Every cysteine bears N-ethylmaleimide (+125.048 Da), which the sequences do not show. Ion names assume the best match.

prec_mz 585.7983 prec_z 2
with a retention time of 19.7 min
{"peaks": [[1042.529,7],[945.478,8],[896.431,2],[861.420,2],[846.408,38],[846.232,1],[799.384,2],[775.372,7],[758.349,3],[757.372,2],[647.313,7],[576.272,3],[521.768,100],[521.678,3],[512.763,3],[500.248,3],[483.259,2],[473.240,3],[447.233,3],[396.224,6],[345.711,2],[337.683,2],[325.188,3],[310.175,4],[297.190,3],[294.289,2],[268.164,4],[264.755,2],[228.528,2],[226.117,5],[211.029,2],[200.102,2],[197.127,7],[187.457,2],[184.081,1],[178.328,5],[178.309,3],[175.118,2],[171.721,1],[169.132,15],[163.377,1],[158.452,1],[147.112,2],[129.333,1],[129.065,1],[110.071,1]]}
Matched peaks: [(147.11, "y1+ +K"), (310.18, "y2+ +Y"), (447.23, "y3+ +H"), (576.27, "y4+ +E"), (647.31, "y5+ +A"), (775.37, "y6+ +Q"), (846.41, "y7+ +A"), (945.48, "y8+ +V"), (473.24, "y8++"), (1042.53, "y9+ +P"), (521.77, "y9++"), (129.07, "b2+ +GA"), (226.12, "b3+ +P"), (325.19, "b4+ +V"), (396.22, "b5+ +A"), (861.42, "b9+"), (758.35, "y6-NH3+"), (512.76, "y9-H2O++"), (297.19, "a4+"), (169.13, "int. PV-CO"), (197.13, "int. PV"), (200.10, "int. AQ"), (268.16, "int. APV"), (110.07, "immonium H")]
Shortlist:
* GAPVAQAEHYK - very high, 99%
Calculated mass: 1169.5829 Da
Error: -0.7 ppm
Share of listed intensity explained: 84%
Bond coverage: 9 of 10
Stretches of unproven order: G1-A2

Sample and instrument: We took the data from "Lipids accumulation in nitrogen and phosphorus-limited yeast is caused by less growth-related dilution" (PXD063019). Species in the dataset: Yarrowia lipolytica and Rhodotorula toruloides. Conditions of this sample: strain: IFO0880; material: cells; method: label-free data-dependent acquisition, Orbitrap Fusion Lumos. enzyme=trypsin. Acquired with HCD fragmentation.